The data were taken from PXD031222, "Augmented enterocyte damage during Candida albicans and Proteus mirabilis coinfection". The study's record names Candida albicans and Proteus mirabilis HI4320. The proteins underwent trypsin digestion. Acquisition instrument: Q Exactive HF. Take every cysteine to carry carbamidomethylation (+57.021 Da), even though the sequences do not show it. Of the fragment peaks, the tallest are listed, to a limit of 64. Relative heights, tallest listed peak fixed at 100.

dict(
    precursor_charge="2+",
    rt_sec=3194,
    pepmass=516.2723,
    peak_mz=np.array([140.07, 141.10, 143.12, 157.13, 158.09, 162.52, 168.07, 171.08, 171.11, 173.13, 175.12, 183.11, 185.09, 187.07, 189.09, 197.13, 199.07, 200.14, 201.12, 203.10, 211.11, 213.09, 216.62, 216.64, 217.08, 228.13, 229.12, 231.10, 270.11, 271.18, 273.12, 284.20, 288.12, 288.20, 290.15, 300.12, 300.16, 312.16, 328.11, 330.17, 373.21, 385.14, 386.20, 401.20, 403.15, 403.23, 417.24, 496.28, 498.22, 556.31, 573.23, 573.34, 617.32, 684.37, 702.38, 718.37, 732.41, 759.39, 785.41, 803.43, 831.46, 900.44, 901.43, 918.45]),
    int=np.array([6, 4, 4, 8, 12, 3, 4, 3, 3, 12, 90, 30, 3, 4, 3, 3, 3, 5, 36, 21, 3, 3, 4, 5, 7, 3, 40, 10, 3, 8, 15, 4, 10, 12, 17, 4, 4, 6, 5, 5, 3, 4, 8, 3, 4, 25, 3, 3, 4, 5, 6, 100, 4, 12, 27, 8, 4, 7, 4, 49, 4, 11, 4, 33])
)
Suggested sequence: LDTEGLIDR
ID confidence: 99%
Mods: none; Molecular formula: C43H74N12O17; Calculated mass: 1030.5295 Da; Explained intensity: 78%; Backbone bonds with an ion: 7 of 8; Protein match: 3-oxoacyl-[acyl-carrier-protein] synthase 1 (fabB, B4EZG2); Location: 54-62
Fragment assignments:
| m/z | ion |
|---|---|
| 143.12 | internal-GL-CO |
| 158.09 | y1-NH3+ |
| 171.11 | internal-GL |
| 175.12 | y1+ |
| 187.07 | internal-EG |
| 189.09 | internal-DT-CO |
| 199.07 | internal-DT-H2O |
| 201.12 | a2+ |
| 203.10 | internal-TE-CO |
| 211.11 | b2-H2O+ |
| 213.09 | internal-TE-H2O |
| 217.08 | internal-DT |
| 229.12 | b2+ |
| 231.10 | internal-TE |
| 270.11 | internal-TEG-H2O |
| 273.12 | y2-NH3+ |
| 284.20 | internal-GLI |
| 288.12 | internal-TEG |
| 290.15 | y2+ |
| 300.16 | internal-EGL |
| 312.16 | b3-H2O+ |
| 330.17 | b3+ |
| 386.20 | y3-NH3+ |
| 401.20 | internal-TEGL |
| 403.15 | internal-DTEG |
| 403.23 | y3+ |
| 498.22 | b5-H2O+ |
| 556.31 | y5-NH3+ |
| 573.34 | y5+ |
| 684.37 | y6-H2O+ |
| 702.38 | y6+ |
| 785.41 | y7-H2O+ |
| 803.43 | y7+ |
| 900.44 | y8-H2O+ |
| 901.43 | y8-NH3+ |
| 918.45 | y8+ |